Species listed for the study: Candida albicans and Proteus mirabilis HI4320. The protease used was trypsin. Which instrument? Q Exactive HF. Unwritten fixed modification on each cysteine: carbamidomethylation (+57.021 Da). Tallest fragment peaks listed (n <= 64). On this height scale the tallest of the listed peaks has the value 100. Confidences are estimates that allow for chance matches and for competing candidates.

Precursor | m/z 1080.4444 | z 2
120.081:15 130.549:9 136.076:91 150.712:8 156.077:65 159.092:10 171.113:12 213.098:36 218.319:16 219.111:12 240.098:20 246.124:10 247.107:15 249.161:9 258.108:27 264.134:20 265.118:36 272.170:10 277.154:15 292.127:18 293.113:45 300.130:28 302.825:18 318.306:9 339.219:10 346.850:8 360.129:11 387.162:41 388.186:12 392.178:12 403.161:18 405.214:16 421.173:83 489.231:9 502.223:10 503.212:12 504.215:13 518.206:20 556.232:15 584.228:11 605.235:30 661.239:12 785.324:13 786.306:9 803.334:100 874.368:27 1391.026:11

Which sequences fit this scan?
YEQYLDWCQAPTSMSSGH
Posterior probability: 0.99
Lower-ranked matches: -

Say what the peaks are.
[(136.076, "Imm-Y"), (156.077, "y1"), (159.092, "Imm-W"), (213.098, "y2"), (240.098, "int EQ-H2O"), (249.161, "int YL-CO"), (258.108, "int EQ"), (264.134, "int QY-CO"), (265.118, "a2"), (277.154, "int YL"), (292.127, "int QY"), (293.113, "b2"), (300.130, "y3"), (387.162, "y4"), (392.178, "int YLD"), (403.161, "b3-H2O"), (405.214, "int QYL"), (421.173, "b3"), (504.215, "int PTSMS"), (518.206, "y5"), (584.228, "b4"), (605.235, "y6"), (785.324, "y8-H2O"), (803.334, "y8"), (874.368, "y9")]

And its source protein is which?
FliZ protein (fliZ, B4EYK2, Proteus mirabilis), residues 159 to 176.

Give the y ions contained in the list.
y1, y2, y3, y4, y5, y6, y8 and y9.

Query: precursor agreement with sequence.
Using the theoretical m/z of 1080.4435, one obtains an error of +0.8 ppm.